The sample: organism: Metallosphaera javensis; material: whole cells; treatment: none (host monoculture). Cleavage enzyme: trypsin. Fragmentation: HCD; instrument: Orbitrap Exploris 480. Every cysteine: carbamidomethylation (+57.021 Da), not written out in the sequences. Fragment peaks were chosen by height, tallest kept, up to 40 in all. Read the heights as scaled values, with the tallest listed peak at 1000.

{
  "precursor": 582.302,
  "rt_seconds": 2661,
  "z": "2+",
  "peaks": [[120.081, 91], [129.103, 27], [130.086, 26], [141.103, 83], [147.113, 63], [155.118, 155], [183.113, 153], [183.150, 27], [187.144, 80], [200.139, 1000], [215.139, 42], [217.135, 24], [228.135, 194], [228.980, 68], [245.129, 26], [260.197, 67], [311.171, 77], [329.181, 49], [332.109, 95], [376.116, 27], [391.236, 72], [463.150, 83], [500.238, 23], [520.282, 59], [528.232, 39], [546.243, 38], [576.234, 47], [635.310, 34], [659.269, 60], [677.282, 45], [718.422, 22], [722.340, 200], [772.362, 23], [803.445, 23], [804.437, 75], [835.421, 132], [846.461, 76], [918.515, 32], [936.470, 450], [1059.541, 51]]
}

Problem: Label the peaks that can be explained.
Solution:
  129.103 y1-H2O
  130.086 y1-NH3
  147.113 y1
  187.144 int. IT-CO
  200.139 a2
  215.139 int. IT
  228.135 b2
  260.197 y2
  311.171 b3-H2O
  329.181 b3
  332.109 int. SDE
  376.116 int. DEM
  391.236 y3
  463.150 int. SDEM
  520.282 y4
  635.310 y5
  722.340 y6
  835.421 y7
  936.470 y8

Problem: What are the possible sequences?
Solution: NITISDEMIK 99%

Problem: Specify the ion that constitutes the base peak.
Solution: The m/z 200.139 peak is a2, meaning the first 2 residues (NI), charge 1+, minus CO.

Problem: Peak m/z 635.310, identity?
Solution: Identity of m/z 635.310: y5 - the last 5 residues (DEMIK), charge 1+.

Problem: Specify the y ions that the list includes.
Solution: y1, y2, y3, y4, y5, y6, y7 and y8.